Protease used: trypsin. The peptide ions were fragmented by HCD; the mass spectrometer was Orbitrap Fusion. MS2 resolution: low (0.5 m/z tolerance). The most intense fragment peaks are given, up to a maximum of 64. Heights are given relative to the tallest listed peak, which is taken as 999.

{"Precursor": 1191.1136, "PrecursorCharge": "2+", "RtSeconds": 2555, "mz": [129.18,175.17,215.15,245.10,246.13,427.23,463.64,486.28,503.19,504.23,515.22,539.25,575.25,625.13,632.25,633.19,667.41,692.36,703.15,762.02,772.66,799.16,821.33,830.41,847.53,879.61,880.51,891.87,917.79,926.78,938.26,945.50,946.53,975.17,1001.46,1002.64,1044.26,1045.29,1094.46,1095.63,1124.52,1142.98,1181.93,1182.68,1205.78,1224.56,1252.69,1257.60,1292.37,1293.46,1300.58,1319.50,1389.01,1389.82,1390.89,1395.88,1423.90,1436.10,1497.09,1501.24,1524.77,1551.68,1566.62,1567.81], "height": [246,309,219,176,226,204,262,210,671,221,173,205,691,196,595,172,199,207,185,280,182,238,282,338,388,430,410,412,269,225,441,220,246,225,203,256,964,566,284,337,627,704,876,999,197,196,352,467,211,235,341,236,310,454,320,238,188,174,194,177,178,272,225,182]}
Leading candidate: YINDRHLPDKAIDVIDEAGAR
Match confidence: 0.90
Error: -0.4 ppm; Bonds covered: 8 of 20; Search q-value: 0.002; Stretches of unproven order: Y1-H6, L7-D9, A11-I12, V14-D16, E17-G19
What each peak is: 1181.93 parent-H2O(2+), 503.19 y5, 1124.52 b9, 1257.60 y12, 1252.69 b10, 830.41 y8, 175.17 y1, 1551.68 b13, 799.16 b6, 246.13 y2, 504.23 y5 isotope, 945.50 y9, 486.28 y5-NH3